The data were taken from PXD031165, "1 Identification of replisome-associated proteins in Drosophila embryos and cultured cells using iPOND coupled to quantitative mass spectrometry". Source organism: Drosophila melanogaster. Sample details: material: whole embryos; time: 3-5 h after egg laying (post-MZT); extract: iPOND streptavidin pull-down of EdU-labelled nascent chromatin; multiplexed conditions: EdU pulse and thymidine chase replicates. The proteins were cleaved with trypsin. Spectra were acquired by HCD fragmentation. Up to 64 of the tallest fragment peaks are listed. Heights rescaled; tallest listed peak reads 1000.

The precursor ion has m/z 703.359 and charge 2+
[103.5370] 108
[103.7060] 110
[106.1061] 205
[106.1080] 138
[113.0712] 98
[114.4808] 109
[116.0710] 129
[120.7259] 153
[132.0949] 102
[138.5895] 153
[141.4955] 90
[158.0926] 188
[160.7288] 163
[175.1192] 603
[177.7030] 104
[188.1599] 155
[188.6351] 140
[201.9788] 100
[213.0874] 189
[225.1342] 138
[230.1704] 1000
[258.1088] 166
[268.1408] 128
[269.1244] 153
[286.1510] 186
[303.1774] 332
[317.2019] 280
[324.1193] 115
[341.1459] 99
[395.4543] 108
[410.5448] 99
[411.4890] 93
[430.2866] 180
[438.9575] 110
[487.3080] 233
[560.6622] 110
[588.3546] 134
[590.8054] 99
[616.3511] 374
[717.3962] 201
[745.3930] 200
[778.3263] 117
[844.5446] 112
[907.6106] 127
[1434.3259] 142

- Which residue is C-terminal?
  Arginine, i.e. R.

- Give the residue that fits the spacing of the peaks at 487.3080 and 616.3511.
  Observed difference: 129.0431. Matching residue: glutamate (E). Residue mass: 129.0426.

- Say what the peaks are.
  175.1192 (y1) | 303.1774 (y2) | 317.2019 (b1) | 430.2866 (b2) | 487.3080 (b3) | 616.3511 (b4) | 745.3930 (b5) | 158.0926 (y1-NH3) | 286.1510 (y2-NH3) | 588.3546 (a4) | 717.3962 (a5) | 230.1704 (tag ion)

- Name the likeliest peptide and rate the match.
  [TMT6plex]-SIGEEQTEQR
Est. probability: 99%

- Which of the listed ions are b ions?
  b1, b2, b3, b4 and b5.